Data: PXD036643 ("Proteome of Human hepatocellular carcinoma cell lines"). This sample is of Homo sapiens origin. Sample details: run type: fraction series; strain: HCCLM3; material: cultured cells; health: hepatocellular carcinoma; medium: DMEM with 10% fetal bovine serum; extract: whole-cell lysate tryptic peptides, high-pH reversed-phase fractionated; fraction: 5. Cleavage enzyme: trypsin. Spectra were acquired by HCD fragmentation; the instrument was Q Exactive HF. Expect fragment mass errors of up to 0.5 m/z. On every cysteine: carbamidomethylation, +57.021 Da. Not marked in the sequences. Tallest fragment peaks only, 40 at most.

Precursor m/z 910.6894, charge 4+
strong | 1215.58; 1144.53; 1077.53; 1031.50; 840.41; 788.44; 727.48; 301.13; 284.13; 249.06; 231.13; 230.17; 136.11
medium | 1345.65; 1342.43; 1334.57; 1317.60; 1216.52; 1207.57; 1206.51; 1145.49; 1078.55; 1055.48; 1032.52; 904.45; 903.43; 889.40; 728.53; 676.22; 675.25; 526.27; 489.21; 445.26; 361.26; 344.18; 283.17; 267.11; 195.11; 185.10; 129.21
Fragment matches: [(284.13, "y2 +HK"), (526.27, "y4 +LE"), (889.40, "y7 +SEF"), (445.26, "y7^2"), (1077.53, "y9 +ST"), (1206.51, "y10 +E"), (1334.57, "y11 +Q"), (1342.43, "y23^2"), (230.17, "b2 +TQ"), (301.13, "b3 +A"), (727.48, "b14^2"), (267.11, "y2-NH3"), (1317.60, "y11-NH3"), (283.17, "b3-H2O"), (840.41, "b8-H2O"), (1144.53, "b21-H2O^2"), (136.11, "imm. Y"), (1078.55, "y9 M+1"), (1207.57, "y10 M+1")]
Interpretation: TQALTEVDVPGKDVTELSQYMQESTSEFLEHK
How sure: 90%
Mods: none | Formula: C157H247N39O58S | Theoretical neutral mass: 3638.7298 Da | Share of listed intensity explained: 55% | Backbone bonds with an ion: 10 of 31 | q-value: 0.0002 | Neutral mass: 3638.728 Da | Order not shown by the fragments: T1-Q2, L4-V9, P10-V14, T15-M21, S24-T25, S26-F28, L29-E30, H31-K32